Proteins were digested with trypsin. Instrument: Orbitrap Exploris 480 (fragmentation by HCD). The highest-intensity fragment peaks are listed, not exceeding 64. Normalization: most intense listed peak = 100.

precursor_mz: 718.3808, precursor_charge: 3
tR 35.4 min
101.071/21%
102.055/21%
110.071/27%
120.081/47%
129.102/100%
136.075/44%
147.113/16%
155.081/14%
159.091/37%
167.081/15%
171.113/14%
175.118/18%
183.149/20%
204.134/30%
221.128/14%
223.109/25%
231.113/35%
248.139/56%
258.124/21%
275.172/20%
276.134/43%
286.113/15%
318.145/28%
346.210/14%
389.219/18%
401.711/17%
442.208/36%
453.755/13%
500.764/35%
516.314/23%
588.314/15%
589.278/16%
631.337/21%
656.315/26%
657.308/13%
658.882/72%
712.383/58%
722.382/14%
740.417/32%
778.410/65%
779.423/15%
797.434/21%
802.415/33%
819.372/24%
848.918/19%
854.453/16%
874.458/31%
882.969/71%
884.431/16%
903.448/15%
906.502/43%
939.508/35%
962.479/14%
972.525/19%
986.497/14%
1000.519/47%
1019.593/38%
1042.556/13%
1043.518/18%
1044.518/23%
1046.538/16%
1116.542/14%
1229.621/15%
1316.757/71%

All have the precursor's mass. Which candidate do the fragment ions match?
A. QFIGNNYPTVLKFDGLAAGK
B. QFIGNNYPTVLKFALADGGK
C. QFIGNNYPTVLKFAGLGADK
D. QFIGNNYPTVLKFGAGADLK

A - QFIGNNYPTVLKFDGLAAGK.

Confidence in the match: 90%
Peak annotations: a1 (101.07), Imm-F (120.08), y1-18 (129.10), Imm-Y (136.08), y1 (147.11), internal-IG (171.11), y2 (204.13), a2 (248.14), b2-18 (258.12), y3 (275.17), b2 (276.13), internal-GNN (286.11), y4 (346.21), b3 (389.22), y9^2 (453.76), y6 (516.31), y7 (631.34), b6-18 (656.32), y13^2 (658.88), precursor-18^3 (712.38), y14^2 (740.42), y8 (778.41), y15^2 (797.43), b7-18 (819.37), y16^2 (854.45), y17-17^2 (874.46), y17^2 (882.97), y9 (906.50), y18^2 (939.51), y10 (1019.59), b10-18 (1116.54), b11-18 (1229.62), y13 (1316.76)